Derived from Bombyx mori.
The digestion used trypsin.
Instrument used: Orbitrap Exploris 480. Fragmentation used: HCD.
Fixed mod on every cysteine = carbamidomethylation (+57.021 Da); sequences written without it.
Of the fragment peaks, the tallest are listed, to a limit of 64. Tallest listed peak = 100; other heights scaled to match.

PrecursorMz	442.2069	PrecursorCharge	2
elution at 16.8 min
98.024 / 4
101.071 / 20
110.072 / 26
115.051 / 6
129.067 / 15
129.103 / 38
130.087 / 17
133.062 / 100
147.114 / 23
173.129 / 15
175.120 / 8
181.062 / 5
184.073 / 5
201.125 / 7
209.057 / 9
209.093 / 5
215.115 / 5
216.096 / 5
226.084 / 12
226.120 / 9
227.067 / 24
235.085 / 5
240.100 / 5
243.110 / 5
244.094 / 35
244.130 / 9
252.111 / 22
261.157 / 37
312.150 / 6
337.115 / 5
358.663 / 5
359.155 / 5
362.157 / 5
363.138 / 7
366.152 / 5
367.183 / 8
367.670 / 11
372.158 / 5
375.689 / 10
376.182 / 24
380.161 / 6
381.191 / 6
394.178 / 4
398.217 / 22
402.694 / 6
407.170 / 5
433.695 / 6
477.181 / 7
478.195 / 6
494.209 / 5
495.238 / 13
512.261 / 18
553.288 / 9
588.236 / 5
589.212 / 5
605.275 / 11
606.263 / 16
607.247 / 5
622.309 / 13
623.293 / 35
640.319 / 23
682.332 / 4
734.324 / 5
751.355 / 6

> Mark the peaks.
147.114 y1 +K, 261.157 y2 +N, 398.217 y3 +H, 512.261 y4 +N, 640.319 y5 +Q, 244.094 b2 +DQ, 129.103 y1-H2O, 130.087 y1-NH3, 244.130 y2-NH3, 381.191 y3-NH3, 495.238 y4-NH3, 623.293 y5-NH3, 312.150 y5-NH3++, 751.355 y6-NH3, 376.182 y6-NH3++, 226.084 b2-H2O, 227.067 b2-NH3, 216.096 a2, 433.695 precursor-NH3++, 215.115 int QN-CO, 243.110 int QN, 252.111 int NH, 366.152 int NHN, 101.071 immonium Q, 110.072 immonium H

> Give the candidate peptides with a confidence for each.
DQQNHNK - 0.99